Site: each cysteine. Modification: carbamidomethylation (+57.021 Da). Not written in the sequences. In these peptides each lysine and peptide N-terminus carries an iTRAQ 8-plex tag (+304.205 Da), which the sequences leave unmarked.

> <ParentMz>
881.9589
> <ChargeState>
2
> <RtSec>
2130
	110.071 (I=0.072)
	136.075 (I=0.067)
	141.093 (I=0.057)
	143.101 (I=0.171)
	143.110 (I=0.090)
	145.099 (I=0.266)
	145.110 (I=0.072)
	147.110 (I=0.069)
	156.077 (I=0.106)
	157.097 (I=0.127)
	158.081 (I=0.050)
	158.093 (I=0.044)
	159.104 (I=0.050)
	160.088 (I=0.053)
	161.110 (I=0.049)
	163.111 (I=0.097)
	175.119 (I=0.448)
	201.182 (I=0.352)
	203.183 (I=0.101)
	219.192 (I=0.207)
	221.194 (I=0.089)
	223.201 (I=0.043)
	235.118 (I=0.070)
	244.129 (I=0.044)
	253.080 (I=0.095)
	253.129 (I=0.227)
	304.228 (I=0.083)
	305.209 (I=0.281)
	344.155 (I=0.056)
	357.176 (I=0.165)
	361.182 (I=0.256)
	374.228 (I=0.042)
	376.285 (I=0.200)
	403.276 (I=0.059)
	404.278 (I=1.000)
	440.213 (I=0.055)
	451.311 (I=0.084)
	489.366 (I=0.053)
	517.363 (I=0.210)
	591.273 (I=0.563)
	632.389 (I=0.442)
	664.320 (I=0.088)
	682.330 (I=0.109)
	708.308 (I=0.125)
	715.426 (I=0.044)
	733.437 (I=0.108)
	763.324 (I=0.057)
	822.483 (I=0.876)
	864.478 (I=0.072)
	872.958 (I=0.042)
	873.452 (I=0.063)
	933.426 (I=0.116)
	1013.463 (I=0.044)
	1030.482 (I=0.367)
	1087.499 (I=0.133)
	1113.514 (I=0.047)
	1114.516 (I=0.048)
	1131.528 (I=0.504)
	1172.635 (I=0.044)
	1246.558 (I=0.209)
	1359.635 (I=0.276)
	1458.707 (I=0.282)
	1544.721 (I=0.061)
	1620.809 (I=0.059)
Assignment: VIDTPGLGDTEGER (0.99)
Calculated mass: 1761.9052 Da
Precursor mass error: -1.1 ppm
Explained intensity: 53%
Bonds covered: 9 of 13
Precursor neutral mass: 1761.903 Da
Cleavage: one end was not made by the enzyme
Peak labels: 158.093 y1-NH3, 175.119 y1, 305.209 intact tag, 344.155 y3-NH3, 361.182 y3, 376.285 a1, 404.278 b1, 440.213 int. PGLGD, 489.366 a2, 517.363 b2, 591.273 y5, 632.389 b3, 715.426 b4-H2O, 733.437 b4, 763.324 y7, 872.958 precursor-H2O^2, 873.452 precursor-NH3^2, 933.426 y9, 1013.463 y10-NH3, 1030.482 y10, 1113.514 y11-H2O, 1114.516 y11-H2O 13C, 1131.528 y11, 1172.635 b9, 1246.558 y12, 1359.635 y13

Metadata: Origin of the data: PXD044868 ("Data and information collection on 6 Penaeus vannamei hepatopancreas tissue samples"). Species sampled: Penaeus vannamei. The digesting enzyme was trypsin. Analysis was carried out on Q Exactive HF.